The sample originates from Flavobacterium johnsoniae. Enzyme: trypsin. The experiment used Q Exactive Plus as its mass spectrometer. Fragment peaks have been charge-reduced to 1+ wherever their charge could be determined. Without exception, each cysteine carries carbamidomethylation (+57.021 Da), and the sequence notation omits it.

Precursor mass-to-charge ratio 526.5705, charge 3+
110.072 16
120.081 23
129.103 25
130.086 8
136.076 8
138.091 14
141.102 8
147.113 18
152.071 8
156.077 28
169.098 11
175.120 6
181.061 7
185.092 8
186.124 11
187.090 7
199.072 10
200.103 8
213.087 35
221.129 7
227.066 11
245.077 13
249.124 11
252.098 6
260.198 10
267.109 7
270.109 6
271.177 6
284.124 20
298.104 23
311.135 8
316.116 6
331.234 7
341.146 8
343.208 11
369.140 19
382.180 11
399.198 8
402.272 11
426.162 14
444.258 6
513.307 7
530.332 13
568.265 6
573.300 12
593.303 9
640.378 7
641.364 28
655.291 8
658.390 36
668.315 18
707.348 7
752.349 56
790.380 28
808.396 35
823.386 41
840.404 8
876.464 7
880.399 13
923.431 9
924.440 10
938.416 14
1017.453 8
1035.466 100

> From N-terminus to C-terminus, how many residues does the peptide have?
It contains 15 residues.

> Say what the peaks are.
y1 at 156.077, y4 at 568.265, y5 at 655.291, y6 at 752.349, y7 at 823.386, y8 at 938.416, y9 at 1035.466, b2 at 245.077, b3 at 316.116, y2-NH3 at 267.109, y9-H2O at 1017.453, b2-H2O at 227.066, b3-H2O at 298.104, b4-H2O at 369.140, b5-H2O at 426.162, AP-CO internal at 141.102, AP internal at 169.098, PS internal at 185.092, AAG internal at 200.103, PD internal at 213.087, PDA internal at 284.124, immonium H at 110.072, immonium F at 120.081

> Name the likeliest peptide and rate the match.
EDAAGVPDAPSHFQH
Probability: 99%

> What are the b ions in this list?
b2 and b3.

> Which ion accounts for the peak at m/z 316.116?
m/z 316.116, ion b3, the first 3 residues (EDA), charge 1+.

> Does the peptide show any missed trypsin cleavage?
No missed sites.

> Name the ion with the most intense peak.
Peak m/z 1035.466 -> y9: the last 9 residues (PDAPSHFQH), charge 1+.